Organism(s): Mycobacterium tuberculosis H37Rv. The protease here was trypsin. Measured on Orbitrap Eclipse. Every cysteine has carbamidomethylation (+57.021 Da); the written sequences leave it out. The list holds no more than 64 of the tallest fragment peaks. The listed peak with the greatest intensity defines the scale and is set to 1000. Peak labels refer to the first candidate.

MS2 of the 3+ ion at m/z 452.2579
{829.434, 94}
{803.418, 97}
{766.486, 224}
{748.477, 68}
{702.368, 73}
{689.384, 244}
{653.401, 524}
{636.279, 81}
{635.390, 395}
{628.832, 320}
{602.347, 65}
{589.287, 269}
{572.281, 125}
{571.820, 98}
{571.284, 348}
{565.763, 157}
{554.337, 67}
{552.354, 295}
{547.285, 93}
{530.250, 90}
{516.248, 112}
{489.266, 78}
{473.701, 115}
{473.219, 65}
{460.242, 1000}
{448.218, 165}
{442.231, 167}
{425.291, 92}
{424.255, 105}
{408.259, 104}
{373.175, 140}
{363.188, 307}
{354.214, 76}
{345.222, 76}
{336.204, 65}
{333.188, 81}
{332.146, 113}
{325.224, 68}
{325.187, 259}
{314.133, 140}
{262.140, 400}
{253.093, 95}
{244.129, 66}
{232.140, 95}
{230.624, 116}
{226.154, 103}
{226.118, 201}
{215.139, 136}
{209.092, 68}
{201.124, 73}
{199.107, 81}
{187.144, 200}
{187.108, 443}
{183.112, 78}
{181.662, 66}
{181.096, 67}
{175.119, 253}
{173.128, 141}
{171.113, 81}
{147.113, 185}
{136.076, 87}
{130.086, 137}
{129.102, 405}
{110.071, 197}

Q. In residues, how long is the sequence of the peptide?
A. Peptide length = 12 residues.

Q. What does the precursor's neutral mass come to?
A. M = (m/z − 1.00728) × 3 = 1353.752 Da.

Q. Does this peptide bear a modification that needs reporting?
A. Modifications to report: none.

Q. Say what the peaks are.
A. 147.113 = y1 +K, 262.140 = y2 +D, 363.188 = y3 +T, 460.242 = y4 +P, 230.624 = y4^2, 589.287 = y5 +E, 702.368 = y6 +I, 803.418 = y7 +T, 226.154 = b2 +KP, 354.214 = b3 +Q, 552.354 = b5 +VV, 653.401 = b6 +T, 766.486 = b7 +I, 129.102 = y1-18, 130.086 = y1-17, 244.129 = y2-18, 442.231 = y4-18, 336.204 = b3-18, 635.390 = b6-18, 748.477 = b7-18, 171.113 = internal PT-28, 173.128 = internal VT-28, 181.096 = internal PT-18, 183.112 = internal VT-18, 187.144 = internal TI-28, 199.107 = internal PT, 201.124 = internal VT, 215.139 = internal TI, 226.118 = internal PQ, 314.133 = internal PTD, 325.187 = internal PQV, 424.255 = internal PQVV

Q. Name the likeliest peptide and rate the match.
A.
1. KPQVVTIEPTDK [99%]